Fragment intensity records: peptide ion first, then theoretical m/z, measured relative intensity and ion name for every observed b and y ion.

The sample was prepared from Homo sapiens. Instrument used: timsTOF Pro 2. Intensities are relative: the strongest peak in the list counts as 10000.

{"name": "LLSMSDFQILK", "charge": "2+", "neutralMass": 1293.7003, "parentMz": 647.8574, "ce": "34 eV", "mz_array": [314.207, 647.307, 648.408, 763.435, 794.375, 850.467, 922.434, 981.507, 1068.539, 1148.602, 1181.623], "intensity_array": [4736, 7104, 6841, 3860, 2106, 3420, 4211, 2368, 10000, 2192, 4736], "label": ["b3", "b6", "y5", "y6", "b7", "y7", "b8", "y8", "y9", "b10", "y10"]}

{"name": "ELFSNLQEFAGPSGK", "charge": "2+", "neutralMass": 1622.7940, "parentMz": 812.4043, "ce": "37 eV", "mz_array": [388.219, 390.202, 445.241, 477.234, 516.278, 663.346, 704.361, 792.389, 920.447, 961.463, 1033.531, 1147.574, 1179.568, 1234.606, 1236.589], "intensity_array": [4163, 3779, 10000, 2678, 6509, 6074, 4402, 6841, 7129, 3445, 2249, 4641, 479, 3779, 3157], "label": ["y4", "b3", "y5", "b4", "y6", "y7", "b6", "y8", "y9", "b8", "y10", "y11", "b10", "y12", "b11"]}

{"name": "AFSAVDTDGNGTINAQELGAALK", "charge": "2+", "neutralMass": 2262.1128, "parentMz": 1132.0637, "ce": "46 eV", "mz_array": [331.234, 377.182, 402.271, 459.293, 476.250, 572.377, 591.277, 692.325, 701.419, 807.352, 829.478, 864.373, 900.515, 978.416, 1014.558, 1035.438, 1127.642, 1136.485, 1285.711, 1456.775, 1672.850], "intensity_array": [9570, 10000, 5054, 3440, 6558, 8281, 4409, 4194, 1398, 5269, 4302, 6235, 3010, 5806, 4409, 2581, 4302, 3547, 5161, 1183, 3225], "label": ["y3", "b4", "y4", "y5", "b5", "y6", "b6", "b7", "y7", "b8", "y8", "b9", "y9", "b10", "y10", "b11", "y11", "b12", "y13", "y15", "y17"]}

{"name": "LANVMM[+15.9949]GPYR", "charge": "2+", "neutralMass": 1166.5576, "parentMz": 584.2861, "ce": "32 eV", "mz_array": [299.171, 398.240, 435.235, 492.257, 529.280, 639.292, 770.332, 830.390, 869.401, 983.444, 1054.481], "intensity_array": [3857, 8506, 3386, 7402, 7402, 4331, 10000, 3857, 5747, 1812, 2913], "label": ["b3", "b4", "y3", "y4", "b5", "y5", "y6", "b8", "y7", "y8", "y9"]}

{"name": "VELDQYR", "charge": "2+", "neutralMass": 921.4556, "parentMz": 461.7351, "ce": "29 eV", "mz_array": [229.118, 338.182, 342.202, 457.229, 466.241, 581.268, 585.288, 694.352, 748.351, 823.394], "intensity_array": [2064, 2064, 1484, 624, 1011, 4043, 1118, 10000, 1892, 3806], "label": ["b2", "y2", "b3", "b4", "y3", "y4", "b5", "y5", "b6", "y6"]}

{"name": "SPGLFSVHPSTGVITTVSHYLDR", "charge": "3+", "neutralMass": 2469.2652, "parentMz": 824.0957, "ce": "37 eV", "mz_array": [242.114, 395.696, 495.754, 502.266, 505.259, 546.278, 566.293, 584.293, 589.298, 602.820, 633.828, 652.354, 688.366, 690.370, 703.352, 774.904, 790.384, 823.431, 825.425, 884.467, 889.453, 891.960, 941.495, 985.010, 990.500, 1058.545, 1091.548, 1143.598, 1148.584, 1204.632, 1266.648, 1548.802, 1645.854], "intensity_array": [1250, 5166, 3833, 5669, 4250, 8335, 7915, 5000, 6250, 8335, 10000, 3167, 4167, 833, 2084, 4917, 7749, 6167, 8335, 6333, 5581, 5918, 5166, 6084, 3667, 10000, 3250, 6167, 5332, 833, 4834, 3750, 4250], "label": ["b3", "y6^2", "y8^2", "b5", "b10^2", "y9^2", "y4", "b12^2", "b6", "y10^2", "b13^2", "y11^2", "b7", "b14^2", "y5", "y14^2", "y6", "y15^2", "b8", "b18^2", "y7", "y16^2", "y17^2", "y18^2", "y8", "y19^2", "y9", "y21^2", "b22^2", "y10", "b13", "y14", "y15"]}

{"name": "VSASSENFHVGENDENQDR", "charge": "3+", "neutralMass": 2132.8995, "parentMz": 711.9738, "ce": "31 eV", "mz_array": [345.177, 445.684, 480.215, 532.247, 561.251, 588.250, 622.781, 656.779, 661.290, 679.802, 730.313, 737.316, 776.317, 787.335, 822.363, 851.856, 890.360, 895.372, 922.888, 938.888, 959.422, 974.407, 1017.923, 1019.402, 1076.424, 1175.492, 1312.551], "intensity_array": [1171, 3027, 2010, 1654, 1628, 611, 1628, 2137, 611, 967, 3281, 1553, 764, 4045, 1680, 1832, 1094, 5063, 1298, 9897, 560, 10000, 5142, 280, 1094, 1018, 687], "label": ["b4", "y7^2", "b9^2", "y4", "b6", "y10^2", "b12^2", "y11^2", "y5", "b13^2", "y12^2", "b14^2", "y6", "y13^2", "b8", "y14^2", "y7", "y15^2", "b17^2", "y16^2", "b9", "y17^2", "y18^2", "y8", "y9", "y10", "y11"]}

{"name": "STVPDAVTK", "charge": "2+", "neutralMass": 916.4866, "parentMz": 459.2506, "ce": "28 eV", "mz_array": [248.160, 347.229, 418.266, 500.235, 533.293, 630.346, 729.414, 830.462], "intensity_array": [2184, 2642, 932, 959, 890, 10000, 2239, 1823], "label": ["y2", "y3", "y4", "b5", "y5", "y6", "y7", "y8"]}